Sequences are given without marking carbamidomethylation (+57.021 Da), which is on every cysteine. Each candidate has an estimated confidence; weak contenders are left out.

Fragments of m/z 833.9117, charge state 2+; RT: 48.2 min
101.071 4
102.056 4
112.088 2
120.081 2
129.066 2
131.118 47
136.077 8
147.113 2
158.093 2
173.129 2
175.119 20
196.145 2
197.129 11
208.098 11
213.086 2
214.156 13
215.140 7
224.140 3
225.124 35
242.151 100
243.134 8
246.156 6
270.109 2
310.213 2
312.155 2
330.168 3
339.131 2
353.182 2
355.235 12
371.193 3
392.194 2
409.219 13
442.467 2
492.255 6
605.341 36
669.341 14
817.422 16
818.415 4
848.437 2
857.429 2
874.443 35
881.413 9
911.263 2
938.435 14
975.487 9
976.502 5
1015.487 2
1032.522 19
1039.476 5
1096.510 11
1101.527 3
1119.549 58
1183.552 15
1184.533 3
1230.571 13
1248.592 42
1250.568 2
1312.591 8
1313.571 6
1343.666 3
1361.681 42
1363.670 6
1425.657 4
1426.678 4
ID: LQLESGTGPDLM[Oxidation]YAR
Probability: 0.99
Mods: oxidation on M12
Chemical formula: C71H115N19O25S
Theoretical neutral mass: 1665.8032 Da
Error: +3.4 ppm
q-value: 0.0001
Annotated peaks: 242.151 (b2), 1119.549 (y11-CH4SO), 1248.592 (y12-CH4SO), 605.341 (y5-CH4SO), 225.124 (b2-NH3), 874.443 (y8-CH4SO), 175.119 (y1), 817.422 (y7-CH4SO), 1183.552 (y11), 938.435 (y8), 669.341 (y5), 214.156 (a2), 409.219 (y3), 355.235 (b3), 1096.510 (y10), 881.413 (y7), 975.487 (y9-CH4SO), 136.077 (immonium Y), 1312.591 (y12), 246.156 (y2), 492.255 (y4-CH4SO), 1039.476 (y9), 1425.657 (y13), 102.056 (immonium E), 101.071 (immonium Q), 330.168 (int(LES)), 371.193 (int(QLE)), 224.140 (b2-H2O), 312.155 (int(LES-H2O)), 270.109 (int(GPD)), 158.093 (y1-NH3), 353.182 (int(QLE-H2O)), 112.088 (immonium R-NH3), 392.194 (y3-NH3)

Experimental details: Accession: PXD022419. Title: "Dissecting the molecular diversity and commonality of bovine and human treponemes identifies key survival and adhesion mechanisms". The sample: organism: Treponema sp. T19; material: cell pellet. Protein digestion was performed with trypsin. Run on Q Exactive.